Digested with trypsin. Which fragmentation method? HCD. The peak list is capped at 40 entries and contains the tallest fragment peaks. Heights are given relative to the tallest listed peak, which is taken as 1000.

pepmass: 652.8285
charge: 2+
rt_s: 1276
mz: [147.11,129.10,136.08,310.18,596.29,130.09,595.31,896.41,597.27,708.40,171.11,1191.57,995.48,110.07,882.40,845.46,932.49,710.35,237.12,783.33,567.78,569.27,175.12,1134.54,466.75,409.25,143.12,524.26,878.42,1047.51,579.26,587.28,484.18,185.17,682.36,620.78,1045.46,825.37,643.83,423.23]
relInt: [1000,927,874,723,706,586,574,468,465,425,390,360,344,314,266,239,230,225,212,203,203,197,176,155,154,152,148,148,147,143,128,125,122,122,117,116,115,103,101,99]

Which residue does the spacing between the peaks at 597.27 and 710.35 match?
Subtraction gives 113.08, which matches the residue mass of leucine or isoleucine (L/I) (113.08).

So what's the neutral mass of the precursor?
The calculation (m/z − 1.00728) × 2 returns 1303.642 Da.

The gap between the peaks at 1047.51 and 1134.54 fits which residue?
The spacing comes out at 87.03. That corresponds to serine (S), residue mass 87.03.

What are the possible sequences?
IGSDSHLGEVYK
Est. probability: 99%

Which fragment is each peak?
y1 +K	147.11
y2 +Y	310.18
y3 +V	409.25
y5 +GE	595.31
y6 +L	708.40
y7 +H	845.46
y7²⁺	423.23
y8 +S	932.49
y8²⁺	466.75
y9 +D	1047.51
y9²⁺	524.26
y10 +S	1134.54
y10²⁺	567.78
y11 +G	1191.57
y11²⁺	596.29
b2 +IG	171.11
b6	597.27
b7 +L	710.35
b9 +GE	896.41
b10 +V	995.48
y1-H2O	129.10
y1-NH3	130.09
y11-H2O²⁺	587.28
b6-H2O	579.26
a2	143.12
a6	569.27
a7	682.36
prec-H2O²⁺	643.83
imm. H	110.07
imm. Y	136.08

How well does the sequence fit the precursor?
The calculated value is m/z 652.8277, and the resulting error is +1.2 ppm.

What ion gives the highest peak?
m/z 147.11 is labelled y1, which refers to the last residue (K), charge 1+.

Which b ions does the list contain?
b2, b6, b7, b9 and b10.